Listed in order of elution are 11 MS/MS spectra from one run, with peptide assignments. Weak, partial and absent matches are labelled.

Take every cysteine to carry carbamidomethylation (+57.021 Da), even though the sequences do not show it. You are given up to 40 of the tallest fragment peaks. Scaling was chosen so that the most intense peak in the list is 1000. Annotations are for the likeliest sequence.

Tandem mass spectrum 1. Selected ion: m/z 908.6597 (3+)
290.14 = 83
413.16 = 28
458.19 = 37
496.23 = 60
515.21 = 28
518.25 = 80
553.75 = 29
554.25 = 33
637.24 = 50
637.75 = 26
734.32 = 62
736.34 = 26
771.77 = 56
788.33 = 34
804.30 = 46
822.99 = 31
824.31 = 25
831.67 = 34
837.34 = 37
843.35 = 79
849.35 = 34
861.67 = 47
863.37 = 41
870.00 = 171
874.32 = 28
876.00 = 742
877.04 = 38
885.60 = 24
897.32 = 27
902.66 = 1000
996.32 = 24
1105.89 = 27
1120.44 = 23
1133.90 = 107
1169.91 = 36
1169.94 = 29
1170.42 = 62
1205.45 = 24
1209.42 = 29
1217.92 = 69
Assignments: 290.14: y2 +DR; 518.25: y4 +ID; 734.32: y6 +TD; 863.37: y7 +E; 496.23: y8(2+) +K; 553.75: y9(2+) +D; 637.24: y10(2+) +S(+79.97); 1133.90: y19(2+); 458.19: b5; 515.21: b6 +G; 824.31: b9 +GDH; 1217.92: b22(2+); 837.34: y14-H3PO4(2+); 1120.44: y20-H3PO4(2+); 1209.42: b22-NH3(2+); 876.00: p-H3PO4(3+); 902.66: p-H2O(3+); 554.25: y9(2+) M+1
Candidate: EGEAAGGDHETES(+79.97)TS(+79.97)DKETDIDDR
Assignment confidence: very weak
Competing matches: EGEAAGGDHET(+79.97)ESTS(+79.97)DKETDIDDR (very weak); EGEAAGGDHETEST(+79.97)S(+79.97)DKETDIDDR (very weak); EGEAAGGDHET(+79.97)ES(+79.97)TSDKETDIDDR (very weak)
These differ only in where the modification sits.
Measured neutral mass: 2722.957 Da

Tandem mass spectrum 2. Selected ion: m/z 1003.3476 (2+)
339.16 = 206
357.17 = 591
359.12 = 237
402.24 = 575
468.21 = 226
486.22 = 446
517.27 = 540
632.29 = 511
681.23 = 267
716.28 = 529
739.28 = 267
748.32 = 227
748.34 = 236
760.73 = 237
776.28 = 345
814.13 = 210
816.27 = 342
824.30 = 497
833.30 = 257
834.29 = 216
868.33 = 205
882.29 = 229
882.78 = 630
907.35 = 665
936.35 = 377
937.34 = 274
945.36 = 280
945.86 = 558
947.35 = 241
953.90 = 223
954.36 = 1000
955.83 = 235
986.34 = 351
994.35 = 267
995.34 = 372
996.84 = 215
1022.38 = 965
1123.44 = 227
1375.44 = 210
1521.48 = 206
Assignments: 402.24: y3 +VQR; 517.27: y4 +D; 632.29: y5 +D; 907.35: y7 +CD; 1022.38: y8 +D; 1123.44: y9 +T; 760.73: y12(2+) +DDS(+79.97); 882.29: y14(2+) +NE; 357.17: b3 +ELN; 486.22: b4 +E; 716.28: b6 +DD; 776.28: y13-H3PO4(2+); 816.27: y13-H2O(2+); 833.30: y14-H3PO4(2+); 339.16: b3-H2O; 468.21: b4-H2O; 954.36: p-H3PO4(2+); 994.35: p-H2O(2+); 359.12: internal-NED
Candidate: ELNEDDS(+79.97)TDCDDDVQR
Assignment confidence: strong
Competing matches: ELNEDDST(+79.97)DCDDDVQR (very weak)
These differ only in where the modification sits.
PTMs: phosphorylation on S7 | Calculated monoisotopic mass: 2004.6892 Da | Precursor mass error: -4.3 ppm | Measured neutral mass: 2004.681 Da | Order taken from the database: E1-L2, C10-D11, V14-R16

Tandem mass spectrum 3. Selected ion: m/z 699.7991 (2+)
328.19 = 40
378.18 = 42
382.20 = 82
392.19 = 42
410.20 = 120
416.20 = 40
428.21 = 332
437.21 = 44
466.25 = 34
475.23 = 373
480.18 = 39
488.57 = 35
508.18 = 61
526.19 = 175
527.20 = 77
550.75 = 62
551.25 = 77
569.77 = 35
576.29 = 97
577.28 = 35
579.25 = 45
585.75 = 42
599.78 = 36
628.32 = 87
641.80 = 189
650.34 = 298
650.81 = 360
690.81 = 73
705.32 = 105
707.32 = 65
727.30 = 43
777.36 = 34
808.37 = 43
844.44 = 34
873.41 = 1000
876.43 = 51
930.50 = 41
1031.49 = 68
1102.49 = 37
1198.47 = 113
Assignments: 475.23: y4; 705.32: y6 +ET; 873.41: y8 +PA; 437.21: y8(2+); 1198.47: y11 +S(+79.97)GT; 526.19: b5; 550.75: y11-H3PO4(2+); 428.21: b5-H3PO4; 508.18: b5-H2O; 650.81: p-H3PO4(2+); 551.25: y11-H3PO4(2+) M+1
Candidate: SIS(+79.97)GTPAETPACK
Assignment confidence: strong
PTMs: phosphorylation on S3 | Calculated monoisotopic mass: 1397.5898 Da | Precursor mass error: -4.4 ppm | Measured neutral mass: 1397.584 Da | Order taken from the database: S1-I2, S3-T5, P6-A7, E8-T9, P10-K13

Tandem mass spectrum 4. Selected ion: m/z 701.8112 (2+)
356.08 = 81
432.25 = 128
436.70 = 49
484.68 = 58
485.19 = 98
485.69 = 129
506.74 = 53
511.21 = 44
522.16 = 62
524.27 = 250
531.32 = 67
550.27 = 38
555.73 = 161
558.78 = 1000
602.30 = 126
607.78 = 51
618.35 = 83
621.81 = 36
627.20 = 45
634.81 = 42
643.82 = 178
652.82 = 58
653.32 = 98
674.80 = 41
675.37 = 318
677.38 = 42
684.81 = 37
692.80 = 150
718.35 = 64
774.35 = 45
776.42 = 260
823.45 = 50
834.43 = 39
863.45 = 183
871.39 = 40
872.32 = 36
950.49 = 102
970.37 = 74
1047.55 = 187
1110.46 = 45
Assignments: 432.25: y4; 531.32: y5 +V; 618.35: y6 +S; 675.37: y7 +G; 776.42: y8 +T; 863.45: y9 +S; 950.49: y10 +S; 1047.55: y11 +P; 524.27: y11(2+); 607.78: y12(2+) +S(+79.97); 356.08: b3 +TSS(+79.97); 627.20: b6 +PSS; 558.78: y12-H3PO4(2+); 602.30: y13-H3PO4(2+); 522.16: b5-H2O; 652.82: p-H3PO4(2+); 692.80: p-H2O(2+)
Candidate: TSS(+79.97)PSSTGSVSLGR
Assignment confidence: very strong
PTMs: phosphorylation on S3 | Calculated monoisotopic mass: 1401.6137 Da | Precursor mass error: -4.2 ppm | Measured neutral mass: 1401.608 Da | Order taken from the database: T1-S2, S11-R14

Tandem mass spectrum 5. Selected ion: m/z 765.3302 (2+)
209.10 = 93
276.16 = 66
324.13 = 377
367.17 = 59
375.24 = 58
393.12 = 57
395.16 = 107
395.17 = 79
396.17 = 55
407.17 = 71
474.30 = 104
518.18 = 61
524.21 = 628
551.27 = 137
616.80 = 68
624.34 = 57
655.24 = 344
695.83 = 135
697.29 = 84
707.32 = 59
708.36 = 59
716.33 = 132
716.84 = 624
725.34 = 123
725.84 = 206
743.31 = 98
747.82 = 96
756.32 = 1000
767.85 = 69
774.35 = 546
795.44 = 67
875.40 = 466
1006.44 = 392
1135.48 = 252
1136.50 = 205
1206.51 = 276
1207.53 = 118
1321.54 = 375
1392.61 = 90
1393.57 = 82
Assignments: 375.24: y3 +VTR; 474.30: y4 +V; 774.35: y6 +GY(+79.97); 875.40: y7 +T; 1006.44: y8 +M; 1135.48: y9 +E; 1206.51: y10 +A; 1321.54: y11 +D; 1392.61: y12 +A; 209.10: b2 +HA; 324.13: b3 +D; 395.17: b4 +A; 524.21: b5 +E; 655.24: b6 +M; 407.17: b8(2+) +TG; 367.17: a4; 716.33: p-H3PO4(2+); 756.32: p-H2O(2+)
Candidate: HADAEMTGY(+79.97)VVTR
Assignment confidence: very strong
PTMs: phosphorylation on Y9 | Calculated monoisotopic mass: 1528.6381 Da | Precursor mass error: +5.0 ppm | Measured neutral mass: 1528.646 Da | Order taken from the database: V11-R13

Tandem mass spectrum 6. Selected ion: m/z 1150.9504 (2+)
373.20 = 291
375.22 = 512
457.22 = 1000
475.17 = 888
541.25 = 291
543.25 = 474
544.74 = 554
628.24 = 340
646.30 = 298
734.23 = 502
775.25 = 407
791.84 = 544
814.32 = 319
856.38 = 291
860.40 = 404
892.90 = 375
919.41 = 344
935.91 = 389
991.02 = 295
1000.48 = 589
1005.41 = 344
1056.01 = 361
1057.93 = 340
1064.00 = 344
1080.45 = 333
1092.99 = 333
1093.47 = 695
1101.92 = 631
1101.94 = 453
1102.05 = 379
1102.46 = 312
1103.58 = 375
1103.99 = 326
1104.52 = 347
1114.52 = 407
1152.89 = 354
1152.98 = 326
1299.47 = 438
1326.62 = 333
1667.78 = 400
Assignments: 543.25: y5; 1000.48: y9; 1114.52: y10 +N; 475.17: b4; 1101.94: p-H3PO4(2+)
Candidate: TEEDETS(+79.97)EDANCLALSGHDK
Assignment confidence: very weak
Competing matches: TEEDET(+79.97)SEDANCLALSGHDK (very weak); T(+79.97)EEDETSEDANCLALSGHDK (very weak)
These differ only in where the modification sits.
Measured neutral mass: 2299.886 Da

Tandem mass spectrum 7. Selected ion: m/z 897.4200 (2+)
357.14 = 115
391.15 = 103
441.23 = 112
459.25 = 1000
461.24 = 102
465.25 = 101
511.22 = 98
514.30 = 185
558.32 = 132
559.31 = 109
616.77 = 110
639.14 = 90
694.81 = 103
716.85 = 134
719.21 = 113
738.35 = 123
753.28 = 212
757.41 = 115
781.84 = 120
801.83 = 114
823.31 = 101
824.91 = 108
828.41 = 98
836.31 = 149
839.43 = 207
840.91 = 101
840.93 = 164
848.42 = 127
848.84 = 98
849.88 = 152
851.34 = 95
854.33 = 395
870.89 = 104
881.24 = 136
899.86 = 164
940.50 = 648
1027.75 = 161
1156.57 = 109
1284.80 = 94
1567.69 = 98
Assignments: 459.25: y5; 558.32: y6 +V; 940.50: y10; 1156.57: y12 +DT; 753.28: b7; 854.33: b8 +T; 836.31: b8-H2O; 848.42: p-H3PO4(2+)
Candidate: NLATS(+79.97)ADTPPSTVPGTGK
Assignment confidence: weak
Competing matches: NLAT(+79.97)SADTPPSTVPGTGK (very weak)
These differ only in where the modification sits.
Measured neutral mass: 1792.825 Da

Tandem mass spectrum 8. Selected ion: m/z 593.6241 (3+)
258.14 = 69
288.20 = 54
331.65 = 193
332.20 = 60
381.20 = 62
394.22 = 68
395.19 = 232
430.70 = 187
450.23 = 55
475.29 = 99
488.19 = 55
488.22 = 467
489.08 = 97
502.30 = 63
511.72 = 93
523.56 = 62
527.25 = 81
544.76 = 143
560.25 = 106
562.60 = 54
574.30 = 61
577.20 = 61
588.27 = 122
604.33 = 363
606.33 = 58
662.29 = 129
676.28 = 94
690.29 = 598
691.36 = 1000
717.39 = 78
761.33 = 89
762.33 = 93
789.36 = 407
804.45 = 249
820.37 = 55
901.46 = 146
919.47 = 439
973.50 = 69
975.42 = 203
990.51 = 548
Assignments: 475.29: y4; 604.33: y5 +E; 691.36: y6 +S; 804.45: y7 +L; 919.47: y8 +D; 990.51: y9 +A; 577.20: b5; 690.29: b6 +I; 789.36: b7 +V; 395.19: b7(2+); 430.70: b8(2+) +A; 975.42: b9 +D; 488.22: b9(2+); 544.76: b10(2+) +L; 588.27: b11(2+) +S; 901.46: y8-H2O; 258.14: internal-SGI
Candidate: KHS(+79.97)SGIVADLSEQSLK
Assignment confidence: weak
Competing matches: KHSS(+79.97)GIVADLSEQSLK (weak)
These differ only in where the modification sits.
Measured neutral mass: 1777.850 Da

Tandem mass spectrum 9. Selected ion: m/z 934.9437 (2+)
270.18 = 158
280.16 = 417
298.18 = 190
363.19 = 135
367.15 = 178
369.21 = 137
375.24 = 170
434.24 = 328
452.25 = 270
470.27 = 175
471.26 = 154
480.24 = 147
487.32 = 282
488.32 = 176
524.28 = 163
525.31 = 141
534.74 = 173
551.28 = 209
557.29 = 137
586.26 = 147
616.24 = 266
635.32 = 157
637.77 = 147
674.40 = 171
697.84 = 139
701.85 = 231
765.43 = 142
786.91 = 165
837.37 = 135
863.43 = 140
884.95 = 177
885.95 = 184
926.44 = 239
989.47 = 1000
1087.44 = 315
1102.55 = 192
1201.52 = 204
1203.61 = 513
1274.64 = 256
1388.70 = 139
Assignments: 487.32: y4; 863.43: y7 +TCD; 1087.44: y9 +GS(+79.97); 989.47: y9-H3PO4; 1102.55: y10-H3PO4; 1203.61: y11-H3PO4; 1274.64: y12-H3PO4; 367.15: b4-NH3; 480.24: b5-NH3; 551.28: b6-NH3; 765.43: b8-NH3; 885.95: p-H3PO4(2+); 926.44: p-NH3(2+); 280.16: internal-PSI-H2O; 298.18: internal-PSI
Candidate: QAPSIATIGS(+79.97)TCDLNLK
Assignment confidence: strong
Competing matches: QAPSIATIGST(+79.97)CDLNLK (very weak)
These differ only in where the modification sits.
PTMs: phosphorylation on S10 | Calculated monoisotopic mass: 1867.8751 Da | Precursor mass error: -1.2 ppm | Measured neutral mass: 1867.873 Da | Order taken from the database: Q1-I8, G9-S10, T11-D13, L14-K17

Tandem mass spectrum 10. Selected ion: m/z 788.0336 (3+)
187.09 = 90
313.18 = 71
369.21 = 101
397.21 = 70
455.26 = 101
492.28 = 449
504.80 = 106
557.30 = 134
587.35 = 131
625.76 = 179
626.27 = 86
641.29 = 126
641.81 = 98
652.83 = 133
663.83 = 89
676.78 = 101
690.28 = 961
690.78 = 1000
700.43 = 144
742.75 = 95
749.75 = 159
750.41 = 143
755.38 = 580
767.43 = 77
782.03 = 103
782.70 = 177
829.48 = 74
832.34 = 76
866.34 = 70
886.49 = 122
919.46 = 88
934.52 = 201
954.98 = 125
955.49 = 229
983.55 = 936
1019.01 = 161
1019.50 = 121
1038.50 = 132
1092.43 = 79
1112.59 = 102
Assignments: 587.35: y5; 700.43: y6 +L; 829.48: y7 +E; 886.49: y8 +G; 983.55: y9 +P; 492.28: y9(2+); 1112.59: y10 +E; 625.76: b11(2+); 690.28: b12(2+) +E; 641.29: b12-H3PO4(2+); 755.38: p-H3PO4(3+); 782.03: p-H2O(3+); 397.21: internal-LEPG; 690.78: b12(2+) M+1
Candidate: T(+79.97)WKGSDHSASLEPGELAELVR
Assignment confidence: weak
Competing matches: TWKGS(+79.97)DHSASLEPGELAELVR (very weak); TWKGSDHS(+79.97)ASLEPGELAELVR (very weak); TWKGSDHSAS(+79.97)LEPGELAELVR (very weak)
These differ only in where the modification sits.
Measured neutral mass: 2361.079 Da

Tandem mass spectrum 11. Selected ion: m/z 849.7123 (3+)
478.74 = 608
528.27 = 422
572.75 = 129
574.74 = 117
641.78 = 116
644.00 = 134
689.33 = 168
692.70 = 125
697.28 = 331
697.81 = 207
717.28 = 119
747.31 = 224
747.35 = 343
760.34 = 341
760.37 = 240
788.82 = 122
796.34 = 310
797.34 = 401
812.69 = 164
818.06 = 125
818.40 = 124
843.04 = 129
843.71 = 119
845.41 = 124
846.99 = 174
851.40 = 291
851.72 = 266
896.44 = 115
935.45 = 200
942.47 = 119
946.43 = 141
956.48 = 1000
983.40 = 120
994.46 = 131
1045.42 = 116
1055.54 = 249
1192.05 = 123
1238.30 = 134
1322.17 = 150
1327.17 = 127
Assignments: 689.33: y7; 760.37: y8 +A; 956.48: y10 +PV; 478.74: y10(2+); 1055.54: y11 +V; 528.27: y11(2+); 697.28: b11(2+); 796.34: b13(2+) +VV; 1192.05: y22-NH3(2+); 697.81: b12-H3PO4(2+); 747.35: b13-H3PO4(2+); 845.41: b15-H3PO4(2+); 843.71: p-H2O(3+)
Candidate: FNEEHIPDS(+79.97)PFVVPVASPSGDAR
Assignment confidence: weak
Measured neutral mass: 2546.115 Da

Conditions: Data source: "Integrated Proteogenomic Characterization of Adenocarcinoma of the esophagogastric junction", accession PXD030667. The sample material stems from Homo sapiens. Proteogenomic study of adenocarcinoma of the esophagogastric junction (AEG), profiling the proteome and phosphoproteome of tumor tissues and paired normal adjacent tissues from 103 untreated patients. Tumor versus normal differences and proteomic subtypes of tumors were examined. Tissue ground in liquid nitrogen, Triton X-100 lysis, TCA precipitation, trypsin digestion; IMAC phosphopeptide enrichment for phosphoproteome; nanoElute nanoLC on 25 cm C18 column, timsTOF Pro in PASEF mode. Digest: trypsin.